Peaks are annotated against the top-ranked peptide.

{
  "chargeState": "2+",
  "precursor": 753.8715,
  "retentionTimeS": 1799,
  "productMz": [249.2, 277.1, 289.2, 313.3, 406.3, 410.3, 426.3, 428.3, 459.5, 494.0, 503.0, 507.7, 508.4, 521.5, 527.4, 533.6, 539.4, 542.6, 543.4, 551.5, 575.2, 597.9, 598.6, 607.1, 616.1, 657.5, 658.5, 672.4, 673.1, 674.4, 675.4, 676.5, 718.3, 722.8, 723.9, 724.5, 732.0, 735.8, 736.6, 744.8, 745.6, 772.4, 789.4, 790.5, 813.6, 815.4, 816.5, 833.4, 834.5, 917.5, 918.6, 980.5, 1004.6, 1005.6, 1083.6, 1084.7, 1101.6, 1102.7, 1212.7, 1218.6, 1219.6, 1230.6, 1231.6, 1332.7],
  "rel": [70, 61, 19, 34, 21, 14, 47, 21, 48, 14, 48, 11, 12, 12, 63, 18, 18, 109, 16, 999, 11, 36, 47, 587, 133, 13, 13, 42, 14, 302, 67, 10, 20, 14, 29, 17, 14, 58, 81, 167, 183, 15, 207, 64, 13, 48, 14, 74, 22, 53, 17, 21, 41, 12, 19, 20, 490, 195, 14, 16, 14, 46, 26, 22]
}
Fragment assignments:
- y2, 289.2
- y3, 426.3
- y4, 527.4
- y5, 674.4
- y6, 789.4
- y7, 917.5
- y7 2+, 459.5
- y8, 1004.6
- y8 2+, 503.0
- y9, 1101.6
- y9 2+, 551.5
- y10, 1230.6
- y10 2+, 616.1
- y11 2+, 672.4
- b2, 277.1
- b3, 406.3
- b7, 833.4
- b8, 980.5
- b11, 1332.7
- y9-NH3, 1084.7
- y9-H2O 2+, 542.6
- y10-H2O 2+, 607.1
- b7-H2O, 815.4
- a2, 249.2
- prec-H2O 2+, 744.8
- y5 M+1, 675.4
- y6 M+1, 790.5
- b7 M+1, 834.5
- y7 M+1, 918.6
- y8 M+1, 1005.6
- y9 M+1, 1102.7
- y10 M+1, 1231.6
Top hit: YLEPSKDFTHNR
Confidence in the match: 0.99
Theoretical neutral mass: 1505.7263 Da; Matched intensity: 83%; Cleavages seen: 11 of 11; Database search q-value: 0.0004; Order taken from the database: none

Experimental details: The analysed material came from Magallana gigas. Cleaved with trypsin. How were the ions fragmented? By CID. Fragment tolerance: 0.5 m/z.